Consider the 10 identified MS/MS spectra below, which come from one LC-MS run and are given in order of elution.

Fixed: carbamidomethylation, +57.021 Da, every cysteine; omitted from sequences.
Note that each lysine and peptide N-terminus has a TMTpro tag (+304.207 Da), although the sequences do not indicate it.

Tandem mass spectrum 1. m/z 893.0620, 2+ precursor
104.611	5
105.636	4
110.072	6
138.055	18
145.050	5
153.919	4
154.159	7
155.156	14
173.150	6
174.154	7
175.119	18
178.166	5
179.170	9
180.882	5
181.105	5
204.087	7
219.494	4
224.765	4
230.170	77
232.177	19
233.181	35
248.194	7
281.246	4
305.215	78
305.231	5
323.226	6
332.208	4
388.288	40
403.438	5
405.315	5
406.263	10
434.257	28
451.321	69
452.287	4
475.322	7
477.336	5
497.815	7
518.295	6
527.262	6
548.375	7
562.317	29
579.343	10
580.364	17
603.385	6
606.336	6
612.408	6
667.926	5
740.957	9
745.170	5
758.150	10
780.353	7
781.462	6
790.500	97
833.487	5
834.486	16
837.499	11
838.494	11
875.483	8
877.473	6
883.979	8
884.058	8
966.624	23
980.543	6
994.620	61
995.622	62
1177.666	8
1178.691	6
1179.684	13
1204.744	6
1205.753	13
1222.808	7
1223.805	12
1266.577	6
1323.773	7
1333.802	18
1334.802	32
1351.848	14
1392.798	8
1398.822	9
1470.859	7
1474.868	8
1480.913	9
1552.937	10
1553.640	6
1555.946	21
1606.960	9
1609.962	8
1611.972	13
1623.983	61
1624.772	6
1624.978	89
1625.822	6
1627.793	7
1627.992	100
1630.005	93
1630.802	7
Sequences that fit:
- EQKPLEK as its M+1 isotope | 90%
Labelled peaks:
305.22 cleaved tag
406.26 a1+
434.26 b1+
451.32 y1+
562.32 b2+
580.36 y2+
790.50 y4+
966.62 a3+
994.62 b3+
995.62 b3+ iso1
1222.81 y5+
1223.81 y5+ iso1
1333.80 b6+
1334.80 b6+ iso1

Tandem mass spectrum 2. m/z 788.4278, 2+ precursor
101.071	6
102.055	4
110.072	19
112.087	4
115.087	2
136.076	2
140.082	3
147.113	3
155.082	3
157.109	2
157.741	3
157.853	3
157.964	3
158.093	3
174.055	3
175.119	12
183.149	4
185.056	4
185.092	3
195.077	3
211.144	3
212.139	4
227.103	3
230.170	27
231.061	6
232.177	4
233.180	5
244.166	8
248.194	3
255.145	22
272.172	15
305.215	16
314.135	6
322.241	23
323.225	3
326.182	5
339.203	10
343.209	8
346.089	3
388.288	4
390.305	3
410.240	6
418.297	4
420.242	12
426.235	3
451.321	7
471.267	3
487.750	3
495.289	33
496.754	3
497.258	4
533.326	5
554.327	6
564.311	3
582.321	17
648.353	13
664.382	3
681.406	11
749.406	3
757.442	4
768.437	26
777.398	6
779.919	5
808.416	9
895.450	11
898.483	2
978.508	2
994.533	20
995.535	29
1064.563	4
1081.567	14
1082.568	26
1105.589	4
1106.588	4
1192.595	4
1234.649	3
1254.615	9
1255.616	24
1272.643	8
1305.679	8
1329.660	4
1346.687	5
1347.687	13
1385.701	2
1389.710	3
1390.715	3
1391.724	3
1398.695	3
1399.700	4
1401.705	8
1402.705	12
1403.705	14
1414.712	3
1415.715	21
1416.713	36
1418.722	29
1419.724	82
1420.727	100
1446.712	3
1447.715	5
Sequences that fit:
- W[Trp->Kynurenin]SPESPLQAPR | 90%
Labelled peaks:
101.07 immonium Q
102.06 immonium E
112.09 immonium R-NH3
157.11 y1-H2O+
158.09 y1-NH3+
175.12 y1+
255.15 y2-NH3+
272.17 y2+
305.22 cleaved tag
314.14 int. SPE
326.18 y3-NH3+
339.20 int. PLQ
343.21 y3+
410.24 int. PLQA
426.24 int. SPLQ
471.27 y4+
495.29 b1+
554.33 a2+
564.31 b2-H2O+
582.32 b2+
664.38 y6-NH3+
681.41 y6+
768.44 y7+
779.92 precursor-NH3++
808.42 b4+
895.45 b5+
994.53 y9+
1081.57 y10+
1105.59 b7+
1106.59 b7+ iso1

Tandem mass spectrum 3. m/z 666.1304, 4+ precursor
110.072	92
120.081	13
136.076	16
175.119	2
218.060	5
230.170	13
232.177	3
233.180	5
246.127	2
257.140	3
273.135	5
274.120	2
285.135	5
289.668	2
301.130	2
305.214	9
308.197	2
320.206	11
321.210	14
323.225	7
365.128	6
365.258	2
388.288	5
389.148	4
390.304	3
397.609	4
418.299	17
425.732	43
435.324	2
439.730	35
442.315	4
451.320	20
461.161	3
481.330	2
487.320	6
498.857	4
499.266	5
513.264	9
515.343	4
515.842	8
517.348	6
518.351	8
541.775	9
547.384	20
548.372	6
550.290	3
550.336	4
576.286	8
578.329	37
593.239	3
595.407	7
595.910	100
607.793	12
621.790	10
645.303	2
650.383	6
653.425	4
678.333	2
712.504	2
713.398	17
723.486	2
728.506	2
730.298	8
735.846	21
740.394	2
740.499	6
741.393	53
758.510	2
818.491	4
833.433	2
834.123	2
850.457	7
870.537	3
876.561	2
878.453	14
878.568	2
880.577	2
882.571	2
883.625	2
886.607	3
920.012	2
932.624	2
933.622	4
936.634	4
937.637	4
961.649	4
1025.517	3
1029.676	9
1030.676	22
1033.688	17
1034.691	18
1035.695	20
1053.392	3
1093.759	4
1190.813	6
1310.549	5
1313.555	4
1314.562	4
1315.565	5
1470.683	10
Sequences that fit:
- LCYHFGCLDPPLKK as its M+1 isotope | 99%
Labelled peaks:
110.07 immonium H
120.08 immonium F
136.08 immonium Y
218.06 int. GC
246.13 int. CL-CO
257.14 int. HF-CO
273.14 int. YH-CO
274.12 int. CL
285.14 int. HF
301.13 int. YH
305.21 cleaved tag
308.20 int. PPL
365.13 int. FGC
365.26 y4+++
389.15 int. CLD
390.30 a1+
397.61 y5+++
418.30 b1+
439.73 b4++
442.32 y2++
451.32 y1+
461.16 int. CYH
498.86 y3++
513.26 b5++
541.78 b6++
547.38 y4++
550.34 a2+
578.33 b2+
595.91 y5++
621.79 b7++
653.43 y6++
678.33 b8++
713.40 a3+
735.85 b9++
740.50 int. PPLK
741.39 b3+
818.49 y9++
850.46 a4+
878.45 b4+
883.63 y2+
1025.52 b5+
1093.76 y4+
1190.81 y5+
1470.68 b9+

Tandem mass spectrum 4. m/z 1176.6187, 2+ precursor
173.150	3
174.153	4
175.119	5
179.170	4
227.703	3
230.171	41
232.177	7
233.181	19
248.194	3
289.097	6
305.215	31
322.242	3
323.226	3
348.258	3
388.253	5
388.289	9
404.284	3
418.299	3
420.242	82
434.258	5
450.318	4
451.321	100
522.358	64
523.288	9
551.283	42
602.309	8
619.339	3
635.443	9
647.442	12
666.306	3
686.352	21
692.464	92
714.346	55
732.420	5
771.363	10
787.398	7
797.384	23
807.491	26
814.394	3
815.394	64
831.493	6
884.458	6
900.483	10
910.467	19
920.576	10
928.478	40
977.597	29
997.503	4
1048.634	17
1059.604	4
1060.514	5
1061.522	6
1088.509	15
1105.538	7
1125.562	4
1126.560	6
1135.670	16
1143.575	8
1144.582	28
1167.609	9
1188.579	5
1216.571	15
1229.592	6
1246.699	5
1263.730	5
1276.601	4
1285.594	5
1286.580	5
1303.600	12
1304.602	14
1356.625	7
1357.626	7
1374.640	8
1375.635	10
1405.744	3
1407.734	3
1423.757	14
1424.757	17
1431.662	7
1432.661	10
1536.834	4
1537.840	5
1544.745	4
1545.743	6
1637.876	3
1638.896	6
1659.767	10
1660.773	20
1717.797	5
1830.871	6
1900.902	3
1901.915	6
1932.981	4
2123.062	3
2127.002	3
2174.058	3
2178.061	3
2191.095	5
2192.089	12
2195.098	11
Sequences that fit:
- DMYTICQSAGLDGLAK as its M+1 isotope | 99%
Labelled peaks:
289.10 int. CQ
305.22 cleaved tag
420.24 b1+
451.32 y1+
522.36 y2+
523.29 a2+
551.28 b2+
635.44 y3+
686.35 a3+
692.46 y4+
714.35 b3+
787.40 a4+
797.38 b4-H2O+
807.49 y5+
815.39 b4+
900.48 a5+
910.47 b5-H2O+
920.58 y6+
928.48 b5+
977.60 y7+
1048.63 y8+
1060.51 a6+
1061.52 a6+ iso1
1088.51 b6+
1135.67 y9+
1167.61 precursor-NH3++
1188.58 a7+
1216.57 b7+
1246.70 y10-NH3+
1263.73 y10+
1285.59 b8-H2O+
1286.58 b8-NH3+
1303.60 b8+
1304.60 b8+ iso1
1356.63 b9-H2O+
1357.63 b9-H2O+ iso1
1374.64 b9+
1375.64 b9+ iso1
1405.74 y11-H2O+
1423.76 y11+
1424.76 y11+ iso1
1431.66 b10+
1432.66 b10+ iso1
1536.83 y12+
1537.84 y12+ iso1
1544.75 b11+
1545.74 b11+ iso1
1637.88 y13+
1659.77 b12+
1660.77 b12+ iso1
1900.90 b15+
1901.92 b15+ iso1

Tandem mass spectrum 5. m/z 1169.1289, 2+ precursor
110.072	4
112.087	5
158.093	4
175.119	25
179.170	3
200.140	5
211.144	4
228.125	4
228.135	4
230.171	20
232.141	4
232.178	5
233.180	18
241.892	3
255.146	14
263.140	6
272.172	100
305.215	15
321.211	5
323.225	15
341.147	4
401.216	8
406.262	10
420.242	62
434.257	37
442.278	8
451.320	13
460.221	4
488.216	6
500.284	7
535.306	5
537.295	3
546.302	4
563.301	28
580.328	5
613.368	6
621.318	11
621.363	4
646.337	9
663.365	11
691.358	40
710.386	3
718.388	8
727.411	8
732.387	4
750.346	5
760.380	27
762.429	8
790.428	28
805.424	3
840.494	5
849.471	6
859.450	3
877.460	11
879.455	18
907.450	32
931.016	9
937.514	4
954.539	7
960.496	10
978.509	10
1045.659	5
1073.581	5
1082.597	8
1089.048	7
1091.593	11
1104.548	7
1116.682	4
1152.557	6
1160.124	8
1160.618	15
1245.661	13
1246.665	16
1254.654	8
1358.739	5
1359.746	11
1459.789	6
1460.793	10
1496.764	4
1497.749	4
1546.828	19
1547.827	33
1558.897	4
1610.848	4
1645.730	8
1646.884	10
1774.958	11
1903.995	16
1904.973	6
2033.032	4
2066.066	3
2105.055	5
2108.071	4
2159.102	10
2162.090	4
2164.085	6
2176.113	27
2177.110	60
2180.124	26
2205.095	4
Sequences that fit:
- EEQVSTLYQNINLVEPR as its M+1 isotope | 99%
Labelled peaks:
112.09 immonium R-NH3
158.09 y1-NH3+
175.12 y1+
200.14 int. QV-CO
228.14 int. QV
255.15 y2-NH3+
272.17 y2+
305.22 cleaved tag
401.22 y3+
406.26 a1+
434.26 b1+
500.28 y4+
535.31 a2+
563.30 b2+
613.37 y5+
663.37 a3+
691.36 b3+
710.39 y6-NH3+
727.41 y6+
762.43 a4+
790.43 b4+
840.49 y7+
849.47 a5+
859.45 b5-H2O+
877.46 b5+
937.51 y8-NH3+
954.54 y8+
960.50 b6-H2O+
978.51 b6+
1073.58 b7-H2O+
1082.60 y9+
1091.59 b7+
1245.66 y10+
1246.67 y10+ iso1
1254.65 b8+
1358.74 y11+
1359.75 y11+ iso1
1459.79 y12+
1460.79 y12+ iso1
1496.76 b10+
1546.83 y13+
1547.83 y13+ iso1

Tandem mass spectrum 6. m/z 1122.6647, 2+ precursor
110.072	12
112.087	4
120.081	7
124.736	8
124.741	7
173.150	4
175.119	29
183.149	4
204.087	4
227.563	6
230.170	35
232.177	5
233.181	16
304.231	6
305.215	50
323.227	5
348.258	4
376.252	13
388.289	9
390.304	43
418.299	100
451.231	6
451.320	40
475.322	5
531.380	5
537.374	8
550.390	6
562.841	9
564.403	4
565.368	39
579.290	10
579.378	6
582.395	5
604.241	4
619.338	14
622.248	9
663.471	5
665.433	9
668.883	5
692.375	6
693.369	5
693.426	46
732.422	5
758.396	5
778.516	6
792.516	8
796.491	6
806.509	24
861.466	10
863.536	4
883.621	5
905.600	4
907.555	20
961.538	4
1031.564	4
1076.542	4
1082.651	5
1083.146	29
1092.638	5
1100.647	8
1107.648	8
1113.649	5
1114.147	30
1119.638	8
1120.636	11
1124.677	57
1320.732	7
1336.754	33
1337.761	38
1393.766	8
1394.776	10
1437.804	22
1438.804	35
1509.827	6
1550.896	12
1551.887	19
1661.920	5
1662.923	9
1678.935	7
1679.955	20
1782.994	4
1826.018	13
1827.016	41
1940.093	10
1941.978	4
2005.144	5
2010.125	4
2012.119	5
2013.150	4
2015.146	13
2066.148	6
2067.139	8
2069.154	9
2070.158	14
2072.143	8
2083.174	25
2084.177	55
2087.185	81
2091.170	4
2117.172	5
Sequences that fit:
- LFQITPDKIQFER as its M+1 isotope | 99%
Labelled peaks:
112.09 immonium R-NH3
120.08 immonium F
175.12 y1+
305.22 cleaved tag
390.30 a1+
418.30 b1+
451.23 y3+
537.37 a2+
562.84 y6++
565.37 b2+
579.29 y4+
665.43 a3+
668.88 y8++
692.38 y5+
693.43 b3+
778.52 a4+
806.51 b4+
907.56 b5+
1107.65 y6-NH3+
1113.65 precursor-NH3++
1114.15 precursor-NH3++ iso1
1119.64 b7+
1120.64 b7+ iso1
1124.68 y6+
1336.75 y8+
1337.76 y8+ iso1
1437.80 y9+
1438.80 y9+ iso1
1550.90 y10+
1551.89 y10+ iso1
1661.92 y11-NH3+
1662.92 y11-NH3+ iso1
1678.94 y11+
1826.02 y12+
1827.02 y12+ iso1

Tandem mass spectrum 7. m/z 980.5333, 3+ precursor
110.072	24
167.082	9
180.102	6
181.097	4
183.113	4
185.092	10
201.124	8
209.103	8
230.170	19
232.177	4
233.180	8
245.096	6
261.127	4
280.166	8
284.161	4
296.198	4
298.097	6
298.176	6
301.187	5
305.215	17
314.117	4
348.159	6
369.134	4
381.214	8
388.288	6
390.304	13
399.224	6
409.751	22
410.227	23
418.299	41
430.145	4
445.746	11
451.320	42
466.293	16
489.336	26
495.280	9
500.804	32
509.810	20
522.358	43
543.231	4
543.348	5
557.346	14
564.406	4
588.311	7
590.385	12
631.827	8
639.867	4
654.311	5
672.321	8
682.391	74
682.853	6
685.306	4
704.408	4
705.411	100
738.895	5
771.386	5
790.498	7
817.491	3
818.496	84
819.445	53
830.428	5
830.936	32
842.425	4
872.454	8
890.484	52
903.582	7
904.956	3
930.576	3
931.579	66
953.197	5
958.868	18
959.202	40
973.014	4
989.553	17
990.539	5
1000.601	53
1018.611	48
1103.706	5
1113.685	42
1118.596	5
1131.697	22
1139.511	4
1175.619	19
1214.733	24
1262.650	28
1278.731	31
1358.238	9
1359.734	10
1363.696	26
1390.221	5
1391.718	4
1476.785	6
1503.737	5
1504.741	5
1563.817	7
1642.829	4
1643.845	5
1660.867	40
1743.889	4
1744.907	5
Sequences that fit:
- LATDLLSLM[Oxidation]PSLTSGEVAHCAK as its M+1 isotope | 99%
Labelled peaks:
110.07 immonium H
167.08 int. PS-H2O
183.11 int. LS-H2O
185.09 int. PS
201.12 int. LS
209.10 int. AH
245.10 int. M[Oxidation]P
261.13 int. LM[Oxidation]
280.17 int. PSL-H2O
298.10 int. HC
298.18 int. PSL
305.22 cleaved tag
348.16 int. SLM[Oxidation]
369.13 int. AHC
390.30 a1+
399.22 int. PSLT
410.23 y4++
418.30 b1+
445.75 y5++
451.32 y1+
489.34 b2+
495.28 y6++
522.36 y2+
588.31 y8++
590.39 b3+
631.83 y9++
682.39 y3+
705.41 b4+
738.90 y11++
790.50 a5+
818.50 b5+
819.45 y4+
830.94 y13++
890.48 y5+
903.58 a6+
931.58 b6+
958.87 precursor-CH4SO+++
959.20 precursor-CH4SO+++ iso1
989.55 y6+
1000.60 b7-H2O+
1018.61 b7+
1103.71 a8+
1113.69 b8-H2O+
1118.60 y7+
1131.70 b8+
1175.62 y8+
1214.73 b9-CH4SO+
1262.65 y9+
1278.73 b9+
1363.70 y10+
1476.79 y11+
1563.82 y12+
1643.85 y13-NH3+
1660.87 y13+

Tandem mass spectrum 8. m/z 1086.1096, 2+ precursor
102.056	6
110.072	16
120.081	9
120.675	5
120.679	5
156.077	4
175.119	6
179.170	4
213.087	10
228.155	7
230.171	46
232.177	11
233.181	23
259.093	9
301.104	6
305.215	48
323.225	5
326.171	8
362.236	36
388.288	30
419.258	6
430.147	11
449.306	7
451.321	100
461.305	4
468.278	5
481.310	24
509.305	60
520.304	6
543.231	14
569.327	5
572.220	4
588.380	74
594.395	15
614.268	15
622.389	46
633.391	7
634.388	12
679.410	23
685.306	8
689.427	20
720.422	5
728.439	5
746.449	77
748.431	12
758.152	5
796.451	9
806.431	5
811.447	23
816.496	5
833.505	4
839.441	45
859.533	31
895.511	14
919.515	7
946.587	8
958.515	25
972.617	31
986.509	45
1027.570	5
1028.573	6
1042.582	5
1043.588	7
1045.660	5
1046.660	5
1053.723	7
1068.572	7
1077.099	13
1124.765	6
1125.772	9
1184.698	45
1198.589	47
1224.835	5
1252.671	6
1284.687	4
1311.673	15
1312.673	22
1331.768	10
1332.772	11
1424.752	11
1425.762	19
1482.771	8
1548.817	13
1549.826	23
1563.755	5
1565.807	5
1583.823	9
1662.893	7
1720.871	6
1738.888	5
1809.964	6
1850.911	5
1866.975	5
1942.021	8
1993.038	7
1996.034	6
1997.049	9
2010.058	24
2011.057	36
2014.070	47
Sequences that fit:
- GFLGCFPDIIGTHK as its M+1 isotope | 99%
Labelled peaks:
110.07 immonium H
120.08 immonium F
213.09 int. PD
305.22 cleaved tag
326.17 int. PDI
362.24 b1+
451.32 y1+
481.31 a2+
509.31 b2+
588.38 y2+
594.40 a3+
622.39 b3+
679.41 b4+
689.43 y3+
728.44 y4-H2O+
746.45 y4+
811.45 a5+
839.44 b5+
859.53 y5+
958.52 a6+
972.62 y6+
986.51 b6+
1077.10 precursor-NH3++
1184.70 y8+
1198.59 b8+
1311.67 b9+
1312.67 b9+ iso1
1331.77 y9+
1332.77 y9+ iso1
1424.75 b10+
1425.76 b10+ iso1
1548.82 y11+
1549.83 y11+ iso1

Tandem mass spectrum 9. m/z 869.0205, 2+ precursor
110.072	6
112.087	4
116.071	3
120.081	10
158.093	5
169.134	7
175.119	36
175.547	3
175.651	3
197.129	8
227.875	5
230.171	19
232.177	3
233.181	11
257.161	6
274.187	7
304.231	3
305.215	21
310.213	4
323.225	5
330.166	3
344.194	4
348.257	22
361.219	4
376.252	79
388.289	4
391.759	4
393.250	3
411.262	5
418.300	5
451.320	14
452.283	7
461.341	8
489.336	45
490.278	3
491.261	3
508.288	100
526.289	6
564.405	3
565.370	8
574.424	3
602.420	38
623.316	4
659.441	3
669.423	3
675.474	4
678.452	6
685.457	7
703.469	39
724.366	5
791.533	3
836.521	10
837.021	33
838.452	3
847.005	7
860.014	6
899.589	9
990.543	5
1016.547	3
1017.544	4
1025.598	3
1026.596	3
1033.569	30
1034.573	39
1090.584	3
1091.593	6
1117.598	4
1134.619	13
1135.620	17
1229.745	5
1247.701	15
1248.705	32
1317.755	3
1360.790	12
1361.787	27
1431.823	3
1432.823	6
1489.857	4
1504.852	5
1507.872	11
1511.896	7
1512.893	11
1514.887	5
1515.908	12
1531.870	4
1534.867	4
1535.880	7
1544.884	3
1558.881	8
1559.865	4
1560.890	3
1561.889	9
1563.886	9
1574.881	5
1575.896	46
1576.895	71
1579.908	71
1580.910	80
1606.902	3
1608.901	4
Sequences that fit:
- AILTPVLTDFSVR as its M+1 isotope | 99%
Labelled peaks:
112.09 immonium R-NH3
120.08 immonium F
158.09 y1-NH3+
169.13 int. PV-CO
175.12 y1+
197.13 int. PV
257.16 y2-NH3+
274.19 y2+
305.22 cleaved tag
310.21 int. PVL
330.17 int. LTD
344.19 y3-NH3+
348.26 a1+
361.22 y3+
376.25 b1+
411.26 int. LTPV
461.34 a2+
489.34 b2+
490.28 y4-H2O+
491.26 y4-NH3+
508.29 y4+
526.29 int. PVLTD
574.42 a3+
602.42 b3+
623.32 y5+
675.47 a4+
685.46 b4-H2O+
703.47 b4+
724.37 y6+
899.59 b6+
1016.55 y9-NH3+
1017.54 y9-NH3+ iso1
1033.57 y9+
1034.57 y9+ iso1
1117.60 y10-NH3+
1134.62 y10+
1135.62 y10+ iso1
1247.70 y11+
1248.71 y11+ iso1
1360.79 y12+
1361.79 y12+ iso1

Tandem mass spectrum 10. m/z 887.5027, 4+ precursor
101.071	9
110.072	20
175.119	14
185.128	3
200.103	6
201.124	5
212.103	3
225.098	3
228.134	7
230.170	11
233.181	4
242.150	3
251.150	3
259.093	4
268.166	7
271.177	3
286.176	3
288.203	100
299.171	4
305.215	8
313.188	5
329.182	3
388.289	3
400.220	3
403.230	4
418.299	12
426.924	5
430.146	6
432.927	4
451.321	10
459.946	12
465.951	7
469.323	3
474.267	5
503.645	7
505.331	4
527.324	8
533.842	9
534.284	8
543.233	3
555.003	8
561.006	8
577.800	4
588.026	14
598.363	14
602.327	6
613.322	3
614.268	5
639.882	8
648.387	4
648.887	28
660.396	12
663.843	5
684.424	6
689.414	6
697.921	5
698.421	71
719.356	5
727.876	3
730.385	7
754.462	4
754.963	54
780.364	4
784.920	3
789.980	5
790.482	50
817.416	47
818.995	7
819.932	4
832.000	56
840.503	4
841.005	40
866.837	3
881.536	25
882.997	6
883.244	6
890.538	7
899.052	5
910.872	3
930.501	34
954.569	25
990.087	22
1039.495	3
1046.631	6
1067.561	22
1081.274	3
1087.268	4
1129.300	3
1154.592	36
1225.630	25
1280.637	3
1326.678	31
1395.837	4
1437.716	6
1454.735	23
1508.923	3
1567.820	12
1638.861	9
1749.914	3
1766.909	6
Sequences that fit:
- LSKEETVLATVQALQTASHLSQQADLR as its M+1 isotope | 99%
Labelled peaks:
101.07 immonium Q
110.07 immonium H
175.12 y1+
185.13 int. LA
200.10 int. QA
201.12 int. TV
225.10 int. SH
228.13 int. VQ
242.15 int. LQ
251.15 int. HL
259.09 int. EE
268.17 int. LAT-H2O
271.18 y2-NH3+
286.18 int. LAT
288.20 y2+
299.17 int. VQA
305.22 cleaved tag
313.19 int. QAL
329.18 int. TVQ
400.22 int. ATVQ
403.23 y3+
418.30 b1+
469.32 b3++
474.27 y4+
505.33 b2+
533.84 b4++
534.28 y9++
577.80 y10++
598.36 b5++
602.33 y5+
613.32 y11++
639.88 b6-H2O++
648.89 b6++
663.84 y12++
689.41 b7-H2O++
698.42 b7++
719.36 y13-NH3++
727.88 y13++
730.39 y6+
754.96 b8++
790.48 b9++
817.42 y7+
819.93 y15++
832.00 b10-H2O++
841.01 b10++
881.54 b11-H2O++
883.00 precursor-NH3++++
883.24 precursor-NH3++++ iso1
890.54 b11++
930.50 y8+
954.57 b12++
990.09 b13++
1046.63 b14++
1067.56 y9+
1154.59 y10+
1225.63 y11+
1326.68 y12+
1395.84 b7+
1437.72 y13-NH3+
1454.74 y13+
1508.92 b8+
1567.82 y14+
1638.86 y15+
1766.91 y16+

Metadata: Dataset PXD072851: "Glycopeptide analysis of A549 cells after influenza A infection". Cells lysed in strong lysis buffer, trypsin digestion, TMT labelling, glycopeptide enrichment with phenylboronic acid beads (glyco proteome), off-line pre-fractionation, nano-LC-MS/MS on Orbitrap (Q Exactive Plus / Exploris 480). Recorded for this sample: organism: Homo sapiens; influenza A virus; strain: A549; material: cells; fraction: F13. The protein sample was treated with trypsin for digestion. Fragmented by HCD.